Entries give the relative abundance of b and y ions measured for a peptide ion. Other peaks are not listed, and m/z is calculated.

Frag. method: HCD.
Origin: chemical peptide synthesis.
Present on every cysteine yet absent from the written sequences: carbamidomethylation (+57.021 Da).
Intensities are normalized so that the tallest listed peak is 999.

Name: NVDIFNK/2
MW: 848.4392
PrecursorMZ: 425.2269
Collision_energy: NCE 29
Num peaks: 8
147.11 240 y1+
214.12 160 b2+
261.16 420 y2+
329.15 100 b3+
408.22 410 y3+
521.31 320 y4+
636.34 999 y5+
735.40 160 y6+

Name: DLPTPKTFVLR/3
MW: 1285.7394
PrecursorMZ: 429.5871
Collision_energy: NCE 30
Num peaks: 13
175.12 163 y1+
229.12 209 b2+
288.20 139 y2+
382.24 139 y6++
387.27 186 y3+
430.77 999 y7++
481.30 349 y8++
529.82 209 y9++
534.34 279 y4+
635.39 767 y5+
763.48 256 y6+
860.54 859 y7+
961.58 46 y8+

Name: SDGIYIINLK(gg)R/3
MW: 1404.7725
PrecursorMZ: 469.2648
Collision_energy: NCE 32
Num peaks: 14
175.12 140 y1+
203.07 190 b2+
260.09 220 b3+
322.70 20 y4++
373.17 150 b4+
379.24 40 y5++
417.26 310 y2+
530.34 310 y3+
536.24 170 b5+
644.38 999 y4+
649.32 50 b6+
757.47 599 y5+
870.55 160 y6+
1033.62 90 y7+

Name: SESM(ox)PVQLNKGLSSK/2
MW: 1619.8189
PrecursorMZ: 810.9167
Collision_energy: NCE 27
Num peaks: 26
147.11 50 y1+
217.08 70 b2+
234.14 70 y2+
304.11 140 b3+
321.18 150 y3+
434.26 30 y4+
451.15 250 b4+
487.79 10 y9++
491.28 120 y5+
585.85 370 y11++
619.38 60 y6+
647.27 100 b6+
650.83 10 b12++
659.36 170 y12++
702.88 539 y13++
733.42 170 y7+
767.40 40 y14++
775.33 50 b7+
846.50 220 y8+
888.41 40 b8+
974.56 270 y9+
1073.63 60 y10+
1170.68 999 y11+
1187.57 10 b11+
1300.66 80 b12+
1387.69 20 b13+

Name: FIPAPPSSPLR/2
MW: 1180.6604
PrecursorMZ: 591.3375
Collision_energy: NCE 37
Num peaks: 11
175.12 20 y1+
261.16 30 b2+
328.69 190 y6++
377.22 999 y7++
385.26 10 y3+
472.29 20 y4+
559.32 50 y5+
656.37 270 y6+
753.43 220 y7+
824.46 40 y8+
921.52 200 y9+

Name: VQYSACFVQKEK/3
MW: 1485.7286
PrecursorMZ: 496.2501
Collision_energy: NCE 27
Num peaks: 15
147.11 30 y1+
228.13 210 b2+
276.16 20 y2+
404.25 40 y3+
469.74 50 y7++
505.26 110 y8++
532.31 60 y4+
548.78 230 y9++
549.27 130 b5+
630.31 999 y10++
694.34 170 y11++
778.45 70 y6+
938.48 70 y7+
1009.51 60 y8+
1096.55 40 y9+

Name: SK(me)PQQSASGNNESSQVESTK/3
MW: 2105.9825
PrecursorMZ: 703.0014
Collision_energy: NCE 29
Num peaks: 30
147.11 30 y1+
230.15 260 b2+
248.16 50 y2+
335.19 180 y3+
335.68 30 b6++
371.20 10 b7++
455.26 60 b4+
464.24 230 y4+
500.25 80 b10++
557.27 170 b11++
563.30 230 y5+
583.32 80 b5+
611.78 20 y11++
621.79 290 b12++
665.31 20 b13++
670.35 30 b6+
691.36 190 y6+
741.39 190 b7+
778.39 410 y7+
828.42 130 b8+
865.43 999 y8+
885.44 110 b9+
939.43 60 y18++
994.47 250 y9+
999.49 200 b10+
1108.51 90 y10+
1113.53 30 b11+
1222.55 20 y11+
1242.57 20 b12+
1366.61 30 y13+

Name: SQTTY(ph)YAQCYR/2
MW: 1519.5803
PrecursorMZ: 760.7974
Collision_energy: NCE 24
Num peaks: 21
175.12 120 y1+
216.10 869 b2+
317.15 280 b3+
338.18 160 y2+
418.19 40 b4+
498.21 460 y3+
602.73 130 y8++
626.27 410 y4+
653.25 999 y9++
661.22 120 b5+
697.31 509 y5+
717.28 50 y10++
824.29 70 b6+
860.37 799 y6+
895.32 60 b7+
1023.38 60 b8+
1103.40 579 y7+
1183.41 20 b9+
1204.45 709 y8+
1305.50 999 y9+
1346.48 10 b10+

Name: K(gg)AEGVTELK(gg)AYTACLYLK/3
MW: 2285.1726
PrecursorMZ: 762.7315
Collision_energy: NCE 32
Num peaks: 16
147.11 400 y1+
260.20 330 y2+
314.18 350 b2+
423.26 310 y3+
443.22 250 b3+
500.25 170 b4+
599.31 310 b5+
672.85 180 y10++
696.37 260 y5+
700.36 220 b6+
767.41 320 y6+
829.41 370 b7+
868.46 519 y7+
942.49 460 b8+
1031.52 909 y8+
1102.56 999 y9+

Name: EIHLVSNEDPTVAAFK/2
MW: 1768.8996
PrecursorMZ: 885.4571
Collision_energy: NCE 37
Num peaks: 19
147.11 150 y1+
294.18 200 y2+
365.22 110 y3+
380.19 999 b3+
436.26 260 y4+
493.28 270 b4+
535.32 80 y5+
592.35 100 b5+
679.38 20 b6+
733.42 290 y7+
848.45 20 y8+
922.46 40 b8+
977.49 10 y9+
1037.49 130 b9+
1091.54 20 y10+
1178.57 80 y11+
1235.59 10 b11+
1277.64 50 y12+
1390.72 20 y13+

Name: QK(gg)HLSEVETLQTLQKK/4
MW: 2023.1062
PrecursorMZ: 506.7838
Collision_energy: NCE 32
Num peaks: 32
147.11 200 y1+
258.68 40 y4++
275.21 220 y2+
309.20 100 y5++
354.69 20 b5++
371.20 30 b2+
373.23 60 y6++
403.27 190 y3+
419.21 40 b6++
429.77 70 y7++
468.75 100 b7++
480.30 130 y8++
508.26 120 b3+
516.35 340 y4+
533.27 160 b8++
544.82 180 y9++
551.98 50 y14+++
583.79 150 b9++
594.35 200 y10++
617.40 999 y5+
658.87 80 y11++
702.39 300 y12++
708.38 40 b5+
745.46 539 y6+
758.93 40 y13++
827.46 60 y14++
837.42 60 b6+
858.54 130 y7+
936.49 30 b7+
959.59 150 y8+
1065.53 30 b8+
1088.63 80 y9+

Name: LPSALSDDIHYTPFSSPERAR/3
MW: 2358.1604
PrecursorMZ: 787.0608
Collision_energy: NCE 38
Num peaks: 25
175.12 589 y1+
211.14 460 b2+
246.16 130 y2+
298.18 210 b3+
369.21 390 b4+
402.26 240 y3+
523.77 300 y9++
574.30 220 y10++
628.35 100 y5+
655.83 280 y11++
715.38 160 y6+
724.36 639 y12++
780.90 999 y13++
802.42 160 y7+
838.41 559 y14++
895.93 90 y15++
939.44 709 y16++
995.98 260 y17++
1031.50 270 y18++
1046.54 500 y9+
1057.51 90 b19++
1075.02 480 y19++
1123.55 140 y20++
1147.59 310 y10+
1310.65 190 y11+